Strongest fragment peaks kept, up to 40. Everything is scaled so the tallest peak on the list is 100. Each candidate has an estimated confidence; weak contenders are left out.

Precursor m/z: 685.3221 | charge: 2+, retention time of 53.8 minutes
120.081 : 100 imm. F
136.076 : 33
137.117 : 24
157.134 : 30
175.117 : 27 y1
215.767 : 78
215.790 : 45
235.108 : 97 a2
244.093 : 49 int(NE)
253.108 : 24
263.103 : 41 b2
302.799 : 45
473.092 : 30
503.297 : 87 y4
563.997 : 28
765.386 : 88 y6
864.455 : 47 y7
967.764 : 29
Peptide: DFNEVFDLNTR
P(correct): 99%
Modified residues: none; Cleavages seen: 5 of 10; Observed mass: 1368.630 Da; Order not shown by the fragments: D1-F2, N3-E4, F6-D7, L8-T10

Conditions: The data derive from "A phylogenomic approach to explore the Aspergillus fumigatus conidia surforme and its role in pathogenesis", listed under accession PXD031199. Sample details: material: conidial surface peptides (trypsin shaving); medium: potato dextrose agar. The proteins underwent trypsin digestion. The spectra were recorded on Q Exactive HF.